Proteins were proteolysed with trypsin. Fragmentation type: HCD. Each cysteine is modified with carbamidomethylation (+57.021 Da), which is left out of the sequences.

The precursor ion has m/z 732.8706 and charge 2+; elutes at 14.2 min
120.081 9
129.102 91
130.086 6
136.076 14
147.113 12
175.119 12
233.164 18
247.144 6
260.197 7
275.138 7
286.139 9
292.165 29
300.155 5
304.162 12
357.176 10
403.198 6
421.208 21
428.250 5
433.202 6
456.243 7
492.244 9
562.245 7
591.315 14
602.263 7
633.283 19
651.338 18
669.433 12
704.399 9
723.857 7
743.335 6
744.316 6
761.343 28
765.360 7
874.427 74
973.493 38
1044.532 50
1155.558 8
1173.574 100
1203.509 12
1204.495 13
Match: YKEAVLQAEEER [firm]
Calculated mass: 1463.7256 Da; Precursor mass error: +0.7 ppm; Precursor neutral mass: 1463.727 Da
Marked peaks:
120.081 9 none
129.102 91 none
130.086 6 none
136.076 14 Imm-Y
147.113 12 none
175.119 12 y1
233.164 18 none
247.144 6 none
260.197 7 none
275.138 7 b2-NH3
286.139 9 none
292.165 29 b2
300.155 5 internal EAV
304.162 12 y2
357.176 10 none
403.198 6 b3-H2O
421.208 21 b3
428.250 5 internal KEAV
433.202 6 y3
456.243 7 none
492.244 9 b4
562.245 7 y4
591.315 14 b5
602.263 7 none
633.283 19 y5
651.338 18 y11++
669.433 12 none
704.399 9 b6
723.857 7 none
743.335 6 y6-H2O
744.316 6 y6-NH3
761.343 28 y6
765.360 7 none
874.427 74 y7
973.493 38 y8
1044.532 50 y9
1155.558 8 y10-H2O
1173.574 100 y10
1203.509 12 none
1204.495 13 none